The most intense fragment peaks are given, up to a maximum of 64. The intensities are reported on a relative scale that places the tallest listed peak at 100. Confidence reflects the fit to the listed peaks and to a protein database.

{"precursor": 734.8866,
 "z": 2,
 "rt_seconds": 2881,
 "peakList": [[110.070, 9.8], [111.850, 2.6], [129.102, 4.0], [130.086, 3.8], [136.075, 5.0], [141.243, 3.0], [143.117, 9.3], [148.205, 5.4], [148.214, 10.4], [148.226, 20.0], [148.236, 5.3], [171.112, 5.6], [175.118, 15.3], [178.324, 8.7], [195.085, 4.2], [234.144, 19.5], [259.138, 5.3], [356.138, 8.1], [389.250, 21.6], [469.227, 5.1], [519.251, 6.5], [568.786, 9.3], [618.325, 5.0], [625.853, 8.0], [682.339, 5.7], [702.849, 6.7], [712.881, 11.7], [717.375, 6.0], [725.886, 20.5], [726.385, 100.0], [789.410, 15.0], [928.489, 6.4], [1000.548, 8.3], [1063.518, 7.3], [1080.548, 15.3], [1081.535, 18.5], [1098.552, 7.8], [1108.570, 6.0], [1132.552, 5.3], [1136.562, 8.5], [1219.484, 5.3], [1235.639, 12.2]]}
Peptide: MSHLGRPNGSVVSK, 0.99
Modified residues: none; Chemical formula: C61H105N21O19S; Precursor error: -2.0 ppm; Organism: Rhodotorula toruloides; Precursor neutral mass: 1467.759 Da; Residues the ladder does not order: M1-S2, G5-R6, P7-S10, S13-K14
Assigned peaks: [(234.144, "y2"), (1000.548, "y10"), (625.853, "y12 2+"), (356.138, "b3"), (469.227, "b4"), (682.339, "b6"), (519.251, "b10 2+"), (1136.562, "b11"), (568.786, "b11 2+"), (1235.639, "b12"), (618.325, "b12 2+"), (129.102, "y1-H2O"), (130.086, "y1-NH3"), (1108.570, "a11"), (725.886, "precursor-H2O 2+"), (726.385, "precursor-NH3 2+"), (143.117, "internal LG-CO"), (171.112, "internal LG"), (110.070, "H immonium")]

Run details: The study covers Yarrowia lipolytica and Rhodotorula toruloides. Digest: trypsin. The experiment used HCD for fragmentation.